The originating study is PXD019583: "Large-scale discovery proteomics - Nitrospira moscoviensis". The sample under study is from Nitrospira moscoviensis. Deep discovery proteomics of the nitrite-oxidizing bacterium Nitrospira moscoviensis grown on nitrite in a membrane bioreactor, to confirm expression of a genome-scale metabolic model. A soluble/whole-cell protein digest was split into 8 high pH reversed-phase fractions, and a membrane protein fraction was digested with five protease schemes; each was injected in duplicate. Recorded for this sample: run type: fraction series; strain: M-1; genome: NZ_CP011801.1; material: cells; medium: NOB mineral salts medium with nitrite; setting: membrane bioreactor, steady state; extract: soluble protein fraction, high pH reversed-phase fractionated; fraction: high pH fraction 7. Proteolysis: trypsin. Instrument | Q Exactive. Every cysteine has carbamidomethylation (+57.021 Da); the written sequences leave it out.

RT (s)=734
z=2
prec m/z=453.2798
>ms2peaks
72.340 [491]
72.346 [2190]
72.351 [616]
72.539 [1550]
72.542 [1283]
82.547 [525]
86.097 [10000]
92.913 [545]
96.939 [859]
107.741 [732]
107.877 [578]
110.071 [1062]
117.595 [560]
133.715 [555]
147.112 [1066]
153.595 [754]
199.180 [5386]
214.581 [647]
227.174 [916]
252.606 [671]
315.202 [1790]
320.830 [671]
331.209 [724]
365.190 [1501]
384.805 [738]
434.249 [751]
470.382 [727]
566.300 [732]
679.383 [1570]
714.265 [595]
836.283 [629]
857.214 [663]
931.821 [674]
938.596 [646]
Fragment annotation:
* 147.112 = y1 +K
* 315.202 = y3 +PA
* 566.300 = y5 +NH
* 679.383 = y6 +L
* 227.174 = b2 +LI
* 434.249 = y4-H2O
* 199.180 = a2
* 365.190 = internal LNH
* 86.097 = immonium L/I
* 110.071 = immonium H
Assignment: LILNHPAK (prob. 0.95)
Modified residues: none; Formula: C42H72N12O10; Calculated mass: 904.5494 Da; Precursor error: -4.8 ppm; Share of listed intensity explained: 57%; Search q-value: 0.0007; Neutral mass: 904.545 Da; Residues whose order the peaks leave open: N4-H5, P6-A7